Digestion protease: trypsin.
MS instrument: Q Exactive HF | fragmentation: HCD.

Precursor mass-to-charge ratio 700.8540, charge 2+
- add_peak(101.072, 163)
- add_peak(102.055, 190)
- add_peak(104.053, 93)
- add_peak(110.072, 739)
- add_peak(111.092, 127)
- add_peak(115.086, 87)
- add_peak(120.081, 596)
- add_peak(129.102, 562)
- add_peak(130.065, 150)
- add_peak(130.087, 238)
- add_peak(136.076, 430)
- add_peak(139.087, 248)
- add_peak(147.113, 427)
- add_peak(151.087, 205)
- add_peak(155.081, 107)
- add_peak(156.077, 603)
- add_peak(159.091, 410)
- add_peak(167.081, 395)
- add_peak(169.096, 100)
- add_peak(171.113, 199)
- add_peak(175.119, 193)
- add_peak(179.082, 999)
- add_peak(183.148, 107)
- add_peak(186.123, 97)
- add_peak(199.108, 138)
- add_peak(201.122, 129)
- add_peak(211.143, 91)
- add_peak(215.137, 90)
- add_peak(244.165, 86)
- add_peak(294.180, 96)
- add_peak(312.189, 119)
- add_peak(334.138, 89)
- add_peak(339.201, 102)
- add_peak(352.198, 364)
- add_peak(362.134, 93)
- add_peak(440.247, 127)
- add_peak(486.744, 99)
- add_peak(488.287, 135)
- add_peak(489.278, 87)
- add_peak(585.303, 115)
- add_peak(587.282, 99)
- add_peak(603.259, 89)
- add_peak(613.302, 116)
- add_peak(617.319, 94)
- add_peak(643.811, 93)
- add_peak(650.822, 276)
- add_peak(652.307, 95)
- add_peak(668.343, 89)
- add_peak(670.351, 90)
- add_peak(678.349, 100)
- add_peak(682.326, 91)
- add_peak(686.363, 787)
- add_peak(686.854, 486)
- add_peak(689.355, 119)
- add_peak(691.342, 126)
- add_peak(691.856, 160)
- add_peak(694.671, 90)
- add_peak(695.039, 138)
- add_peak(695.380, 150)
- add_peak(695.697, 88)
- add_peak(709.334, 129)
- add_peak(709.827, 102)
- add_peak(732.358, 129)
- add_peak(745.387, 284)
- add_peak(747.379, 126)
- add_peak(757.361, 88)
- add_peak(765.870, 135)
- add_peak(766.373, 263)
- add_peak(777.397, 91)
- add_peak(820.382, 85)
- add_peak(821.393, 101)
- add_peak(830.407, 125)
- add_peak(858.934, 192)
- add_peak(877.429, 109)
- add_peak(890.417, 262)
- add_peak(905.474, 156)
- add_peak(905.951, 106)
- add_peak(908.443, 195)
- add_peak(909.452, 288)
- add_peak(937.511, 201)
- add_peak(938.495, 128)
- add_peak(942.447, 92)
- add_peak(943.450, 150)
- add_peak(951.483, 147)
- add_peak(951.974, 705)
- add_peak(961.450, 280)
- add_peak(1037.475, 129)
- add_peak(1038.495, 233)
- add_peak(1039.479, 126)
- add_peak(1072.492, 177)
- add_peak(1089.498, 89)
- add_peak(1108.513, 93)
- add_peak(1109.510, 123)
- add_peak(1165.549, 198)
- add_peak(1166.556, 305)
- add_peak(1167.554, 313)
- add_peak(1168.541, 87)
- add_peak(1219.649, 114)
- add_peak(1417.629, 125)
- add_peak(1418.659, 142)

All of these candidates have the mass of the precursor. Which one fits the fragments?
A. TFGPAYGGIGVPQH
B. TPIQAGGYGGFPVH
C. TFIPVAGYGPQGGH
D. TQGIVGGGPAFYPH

Answer: B, TPIQAGGYGGFPVH. b and y ions with a match: 1 for A, 9 for B, 3 for C and 2 for D.

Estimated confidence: 0.99
Assigned peaks: 101.07 is immonium Q, 110.07 is immonium H, 120.08 is immonium F, 136.08 is immonium Y, 156.08 is y1, 171.11 is a2, 199.11 is b2, 294.18 is b3-H2O, 312.19 is b3, 339.20 is int PIQ, 352.20 is y3, 440.25 is b4, 613.30 is y6, 691.86 is precursor-H2O 2+, 890.42 is y9, 961.45 is y10, 1072.49 is y11-NH3, 1089.50 is y11